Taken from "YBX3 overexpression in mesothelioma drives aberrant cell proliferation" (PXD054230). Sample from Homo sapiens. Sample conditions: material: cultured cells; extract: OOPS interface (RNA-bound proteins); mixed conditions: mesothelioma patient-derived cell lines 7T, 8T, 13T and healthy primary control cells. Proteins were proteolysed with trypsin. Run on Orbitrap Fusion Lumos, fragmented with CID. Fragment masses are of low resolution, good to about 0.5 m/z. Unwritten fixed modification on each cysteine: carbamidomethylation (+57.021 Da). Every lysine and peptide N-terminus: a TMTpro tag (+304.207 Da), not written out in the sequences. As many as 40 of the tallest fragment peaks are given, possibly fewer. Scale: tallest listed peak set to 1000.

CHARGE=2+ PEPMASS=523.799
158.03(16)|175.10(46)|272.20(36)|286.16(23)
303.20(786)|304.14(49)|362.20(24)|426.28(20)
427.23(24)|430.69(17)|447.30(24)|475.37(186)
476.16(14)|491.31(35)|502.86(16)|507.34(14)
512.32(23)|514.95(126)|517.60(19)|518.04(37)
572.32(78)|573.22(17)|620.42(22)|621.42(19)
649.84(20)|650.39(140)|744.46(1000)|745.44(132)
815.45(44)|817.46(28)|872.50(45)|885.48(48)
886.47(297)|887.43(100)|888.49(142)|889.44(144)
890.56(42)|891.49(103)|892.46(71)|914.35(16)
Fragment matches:
y1	175.10
y3-NH3	286.16
y3	303.20
b1	362.20
a2	447.30
b2	475.37
parent-H2O(2+)	514.95
b5	744.46
b5 isotope	745.44
b6	815.45
b7	872.50
Plausible peptides:
1. GLPGDAGR [95%]
Modified residues: only the fixed ones; Taxon: Homo sapiens